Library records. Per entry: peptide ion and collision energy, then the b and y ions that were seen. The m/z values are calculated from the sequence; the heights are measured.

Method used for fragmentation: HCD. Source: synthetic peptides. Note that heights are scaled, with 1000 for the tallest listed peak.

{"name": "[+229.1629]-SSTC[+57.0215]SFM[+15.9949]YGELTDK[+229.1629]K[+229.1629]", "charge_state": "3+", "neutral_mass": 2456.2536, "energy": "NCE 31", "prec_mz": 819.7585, "mzs": [317.202,367.270,376.276,404.234,424.784,475.308,505.282,531.850,596.371,624.882,665.313,706.414,733.534,752.345,779.931,848.561,853.465,896.981,899.413,949.608,976.997,1027.521,1041.500,1046.448,1062.692,1071.037,1191.735,1209.512,1248.756,1266.533,1395.576,1411.820,1508.660,1724.734], "intensities": [90,1000,120,50,90,100,50,250,50,120,80,120,100,100,50,90,30,40,150,160,30,40,50,100,80,60,30,30,90,20,60,50,20,90], "ann": ["b1+","y2++","y1+","b2+","y3++","y4++","b3+","y5++","y6++","y7++","b4+","y8++","y2+","b5+","y9++","y3+","y10++","y11++","b6+","y4+","y12++","y13++","b14++","b7+","y5+","y14++","y6+","b8+","y7+","b9+","b10+","y8+","b11+","b13+"]}

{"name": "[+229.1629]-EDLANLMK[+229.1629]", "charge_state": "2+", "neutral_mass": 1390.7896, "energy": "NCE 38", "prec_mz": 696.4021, "mzs": [359.213,376.276,474.240,507.316,517.299,587.324,620.400,658.361,734.443,772.404,805.480,885.488,918.564,1016.528,1033.591], "intensities": [280,540,1000,320,10,260,140,240,160,340,140,180,150,80,70], "ann": ["b1+","y1+","b2+","y2+","y7++","b3+","y3+","b4+","y4+","b5+","y5+","b6+","y6+","b7+","y7+"]}

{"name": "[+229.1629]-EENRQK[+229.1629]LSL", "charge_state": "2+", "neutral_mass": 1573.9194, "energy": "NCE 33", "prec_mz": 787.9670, "mzs": [359.213,488.255,544.343,602.298,608.864,622.362,678.904,689.476,722.420,817.534,886.458,973.636,1087.678,1216.721], "intensities": [340,440,1000,80,920,560,970,190,850,280,90,50,250,100], "ann": ["b1+","b2+","y7++","b3+","y8++","b6++","b7++","y4+","b8++","y5+","b5+","y6+","y7+","y8+"]}

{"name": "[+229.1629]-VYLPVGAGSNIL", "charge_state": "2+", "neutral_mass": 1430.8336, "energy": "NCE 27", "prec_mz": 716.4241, "mzs": [245.186,329.239,359.229,492.302,503.282,574.320,605.386,631.341,801.507,827.462,858.529,929.566,986.587,1073.619,1187.662], "intensities": [170,76,38,113,38,38,793,113,1000,94,359,434,151,132,340], "ann": ["y2+","b1+","y3+","b2+","y5+","y6+","b3+","y7+","b5+","y9+","b6+","b7+","b8+","b9+","b10+"]}

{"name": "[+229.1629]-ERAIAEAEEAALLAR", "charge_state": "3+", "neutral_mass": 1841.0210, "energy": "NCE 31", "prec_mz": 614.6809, "mzs": [175.119,246.156,258.161,293.679,350.221,359.240,385.740,450.261,472.324,485.780,515.314,543.361,550.301,614.398,614.822,650.341,685.859,699.435,742.401,743.441,770.472,798.943,834.462,872.484,899.515,943.521,970.552,1072.563,1099.594,1143.600,1228.637], "intensities": [852,148,235,86,99,235,148,716,309,296,25,519,654,716,790,716,1000,37,444,617,25,74,62,210,49,247,37,62,49,37,25], "ann": ["y1+","y2+","b2++","b3++","b4++","y3+","b5++","b6++","y4+","b7++","b2+","y5+","b8++","y6+","b9++","b10++","b11++","b4+","b12++","y7+","b5+","b13++","b14++","y8+","b6+","y9+","b7+","y10+","b8+","y11+","b9+"]}